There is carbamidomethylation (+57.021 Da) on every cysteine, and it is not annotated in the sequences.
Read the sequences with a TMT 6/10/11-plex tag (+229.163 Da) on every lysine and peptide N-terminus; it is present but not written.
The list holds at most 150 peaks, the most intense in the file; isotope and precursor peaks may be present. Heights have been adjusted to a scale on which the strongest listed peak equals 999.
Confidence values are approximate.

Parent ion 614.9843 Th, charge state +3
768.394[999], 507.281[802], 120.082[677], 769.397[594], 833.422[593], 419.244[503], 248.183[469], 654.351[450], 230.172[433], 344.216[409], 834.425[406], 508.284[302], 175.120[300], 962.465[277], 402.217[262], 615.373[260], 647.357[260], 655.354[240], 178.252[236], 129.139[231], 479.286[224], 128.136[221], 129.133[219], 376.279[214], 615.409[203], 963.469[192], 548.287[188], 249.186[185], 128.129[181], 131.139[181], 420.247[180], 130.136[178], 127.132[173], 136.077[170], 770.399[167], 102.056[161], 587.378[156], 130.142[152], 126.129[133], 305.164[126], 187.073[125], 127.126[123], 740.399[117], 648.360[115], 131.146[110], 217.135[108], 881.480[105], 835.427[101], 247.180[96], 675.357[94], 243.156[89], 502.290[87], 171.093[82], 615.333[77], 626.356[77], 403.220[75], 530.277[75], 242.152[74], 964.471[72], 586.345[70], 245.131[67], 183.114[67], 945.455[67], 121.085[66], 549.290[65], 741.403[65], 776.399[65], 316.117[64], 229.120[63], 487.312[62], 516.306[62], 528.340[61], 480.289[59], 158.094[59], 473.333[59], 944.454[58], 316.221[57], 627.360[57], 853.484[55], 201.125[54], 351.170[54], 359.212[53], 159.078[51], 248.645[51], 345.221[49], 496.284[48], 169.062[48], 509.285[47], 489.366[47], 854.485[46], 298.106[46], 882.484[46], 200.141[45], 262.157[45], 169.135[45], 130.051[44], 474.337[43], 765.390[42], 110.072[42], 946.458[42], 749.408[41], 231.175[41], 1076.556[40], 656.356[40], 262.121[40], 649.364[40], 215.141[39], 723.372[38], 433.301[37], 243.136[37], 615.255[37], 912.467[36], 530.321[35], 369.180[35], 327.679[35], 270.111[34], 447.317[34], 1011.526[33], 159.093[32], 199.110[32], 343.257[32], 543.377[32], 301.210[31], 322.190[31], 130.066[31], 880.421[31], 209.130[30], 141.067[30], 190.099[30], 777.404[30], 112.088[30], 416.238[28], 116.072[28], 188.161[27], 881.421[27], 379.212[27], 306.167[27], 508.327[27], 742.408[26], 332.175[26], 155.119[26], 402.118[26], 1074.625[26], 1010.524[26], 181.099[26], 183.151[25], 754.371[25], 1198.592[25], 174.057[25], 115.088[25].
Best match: NYFNIEGEVEPFR
Confidence: 99%
Next best: none
Formula: C82[13C]4H124N19[15N]O25
Theoretical neutral mass: 1841.9151 Da
Precursor error: +8.7 ppm
Backbone bonds with an ion: 12 of 12
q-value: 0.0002
Measured neutral mass: 1841.931 Da
Identified fragments:
b4	768.394
b2	507.281
imm. F	120.082
b4 isotope	769.397
y7	833.422
y3	419.244
b3	654.351
intact tag	230.172
b1	344.216
y7 isotope	834.425
b2 isotope	508.284
y1	175.120
y8	962.465
y3-17	402.217
y5	647.357
b3 isotope	655.354
tag reporter	129.139
a2	479.286
tag reporter	128.136
tag reporter	129.133
y8 isotope	963.469
y4	548.287
tag reporter	128.129
tag reporter	131.139
y3 isotope	420.247
tag reporter	130.136
tag reporter	127.132
imm. Y	136.077
b4 2nd isotope	770.399
imm. E	102.056
tag reporter	130.142
tag reporter	126.129
y2-17	305.164
EG internal	187.073
tag reporter	127.126
a4	740.399
y5 isotope	648.360
tag reporter	131.146
PF-28 internal	217.135
b5	881.480
y7 2nd isotope	835.427
a3	626.356
y3-17 isotope	403.220
y4-18	530.277
y8 2nd isotope	964.471
PF internal	245.131
y8-18 isotope	945.455
imm. F isotope	121.085
y4 isotope	549.290
a4 isotope	741.403
y6	776.399
EGE internal	316.117
EV internal	229.120
a2 isotope	480.289
y1-17	158.094
y8-18	944.454
a1	316.221
a3 isotope	627.360
a5	853.484
EV-28 internal	201.125
EG-28 internal	159.078
b1 isotope	345.221
EG-18 internal	169.062
b2 2nd isotope	509.285
a5 isotope	854.485
EGE-18 internal	298.106
b5 isotope	882.484
y8-18 2nd isotope	946.458
intact tag isotope	231.175
b3 2nd isotope	656.356
FN internal	262.121
y5 2nd isotope	649.364
IE-28 internal	215.141
IE internal	243.136
y2	322.190
y6 isotope	777.404
imm. R-17	112.088
y2-17 isotope	306.167
a4 2nd isotope	742.408
b6	1010.524

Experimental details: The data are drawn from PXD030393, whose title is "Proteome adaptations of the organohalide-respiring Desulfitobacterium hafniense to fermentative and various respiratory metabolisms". The sample was sourced from Desulfitobacterium hafniense DCB-2. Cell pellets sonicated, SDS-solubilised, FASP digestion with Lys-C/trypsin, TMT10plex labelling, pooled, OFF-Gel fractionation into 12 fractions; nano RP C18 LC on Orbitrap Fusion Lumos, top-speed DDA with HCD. Experimental condition: strain: DCB-2; material: cells; extract: OFF-Gel peptide fraction; fraction: 01. The peptides come from proteins digested with trypsin. Fragmentation: HCD; instrument: Orbitrap Fusion Lumos.